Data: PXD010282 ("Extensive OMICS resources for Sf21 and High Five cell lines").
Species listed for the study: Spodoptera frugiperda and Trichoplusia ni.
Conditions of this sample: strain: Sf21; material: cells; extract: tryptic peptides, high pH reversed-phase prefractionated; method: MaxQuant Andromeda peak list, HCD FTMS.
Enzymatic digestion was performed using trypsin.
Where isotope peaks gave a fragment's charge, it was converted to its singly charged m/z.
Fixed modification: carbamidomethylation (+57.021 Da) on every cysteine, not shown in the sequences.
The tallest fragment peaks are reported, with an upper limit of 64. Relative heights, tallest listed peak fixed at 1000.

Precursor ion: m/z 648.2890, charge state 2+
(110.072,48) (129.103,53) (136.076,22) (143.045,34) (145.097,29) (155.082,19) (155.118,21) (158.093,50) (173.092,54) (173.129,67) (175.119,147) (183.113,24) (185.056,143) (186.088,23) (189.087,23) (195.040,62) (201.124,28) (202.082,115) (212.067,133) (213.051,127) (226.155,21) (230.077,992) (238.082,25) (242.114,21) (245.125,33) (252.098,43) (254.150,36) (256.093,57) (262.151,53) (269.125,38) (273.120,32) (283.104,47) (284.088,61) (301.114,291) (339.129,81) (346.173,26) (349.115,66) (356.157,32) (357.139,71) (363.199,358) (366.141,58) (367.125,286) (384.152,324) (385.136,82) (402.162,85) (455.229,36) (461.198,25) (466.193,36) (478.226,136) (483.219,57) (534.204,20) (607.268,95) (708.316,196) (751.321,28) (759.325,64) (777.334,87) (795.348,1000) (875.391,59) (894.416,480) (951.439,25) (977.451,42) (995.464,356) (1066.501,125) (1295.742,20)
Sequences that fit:
1) DNATVSTEDTSR 0.99
Chemical formula: C49H82N16O25
Calculated monoisotopic mass: 1294.5637 Da
Precursor error: -0.2 ppm
Intensity explained: 79%
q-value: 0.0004
Measured neutral mass: 1294.563 Da
Cleavage: one end was not made by the enzyme
Ions assigned:
(110.072,48)[?] (129.103,53)[?] (136.076,22)[?] (143.045,34)[?] (145.097,29)[int. AT-CO] (155.082,19)[int. AT-H2O] (155.118,21)[?] (158.093,50)[y1-NH3+] (173.092,54)[int. AT] (173.129,67)[int. TV-CO] (175.119,147)[y1+] (183.113,24)[int. TV-H2O] (185.056,143)[?] (186.088,23)[int. NA] (189.087,23)[int. ST] (195.040,62)[?] (201.124,28)[int. TV] (202.082,115)[a2+] (212.067,133)[b2-H2O+] (213.051,127)[b2-NH3+] (226.155,21)[?] (230.077,992)[b2+] (238.082,25)[?] (242.114,21)[?] (245.125,33)[y2-NH3+] (252.098,43)[?] (254.150,36)[?] (256.093,57)[?] (262.151,53)[y2+] (269.125,38)[?] (273.120,32)[a3+] (283.104,47)[b3-H2O+] (284.088,61)[b3-NH3+] (301.114,291)[b3+] (339.129,81)[?] (346.173,26)[y3-NH3+] (349.115,66)[?] (356.157,32)[?] (357.139,71)[?] (363.199,358)[y3+] (366.141,58)[?] (367.125,286)[?] (384.152,324)[b4-H2O+] (385.136,82)[b4-NH3+] (402.162,85)[b4+] (455.229,36)[?] (461.198,25)[y4-NH3+] (466.193,36)[?] (478.226,136)[y4+] (483.219,57)[b5-H2O+] (534.204,20)[?] (607.268,95)[y5+] (708.316,196)[y6+] (751.321,28)[?] (759.325,64)[?] (777.334,87)[y7-H2O+] (795.348,1000)[y7+] (875.391,59)[?] (894.416,480)[y8+] (951.439,25)[?] (977.451,42)[y9-H2O+] (995.464,356)[y9+] (1066.501,125)[y10+] (1295.742,20)[?]